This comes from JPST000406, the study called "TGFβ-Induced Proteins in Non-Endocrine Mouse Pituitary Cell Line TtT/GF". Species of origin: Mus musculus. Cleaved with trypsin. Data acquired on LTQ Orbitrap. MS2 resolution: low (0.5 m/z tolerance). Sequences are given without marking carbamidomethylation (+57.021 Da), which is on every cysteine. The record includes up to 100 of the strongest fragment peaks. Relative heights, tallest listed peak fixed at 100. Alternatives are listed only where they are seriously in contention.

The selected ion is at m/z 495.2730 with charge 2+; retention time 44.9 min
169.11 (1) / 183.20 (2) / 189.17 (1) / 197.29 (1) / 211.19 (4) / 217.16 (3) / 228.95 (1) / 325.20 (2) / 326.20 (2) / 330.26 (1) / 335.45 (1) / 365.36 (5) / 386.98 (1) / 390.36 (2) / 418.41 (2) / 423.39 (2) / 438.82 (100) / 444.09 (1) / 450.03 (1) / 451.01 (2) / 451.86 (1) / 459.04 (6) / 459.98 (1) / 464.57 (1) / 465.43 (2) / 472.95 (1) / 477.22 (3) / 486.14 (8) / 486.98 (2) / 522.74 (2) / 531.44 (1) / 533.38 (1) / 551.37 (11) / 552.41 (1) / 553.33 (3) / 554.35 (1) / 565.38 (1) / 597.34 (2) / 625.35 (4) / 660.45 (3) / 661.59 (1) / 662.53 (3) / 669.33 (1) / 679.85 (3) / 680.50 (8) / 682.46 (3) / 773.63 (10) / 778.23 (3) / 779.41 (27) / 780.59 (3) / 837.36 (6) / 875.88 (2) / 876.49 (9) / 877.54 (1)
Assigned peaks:
365.36: y3
551.37: y4
680.50: y5
779.41: y6
876.49: y7
438.82: y7 2+
211.19: b2
625.35: b5
837.36: b7
662.53: y5-H2O
183.20: a2
597.34: a5
486.14: precursor-H2O 2+
552.41: y4 isotope
780.59: y6 isotope
877.54: y7 isotope
Peptide matches:
1. LPVEWPDK[+6.0201], 0.99
Theoretical neutral mass: 988.5325 Da; Error: -1.1 ppm; Bonds covered: 6 of 7; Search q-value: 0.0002; Protein: Prostaglandin reductase 1 (Ptgr1, Q91YR9); Residues: 105-112; Protein's organism: Mus musculus; Observed mass: 988.531 Da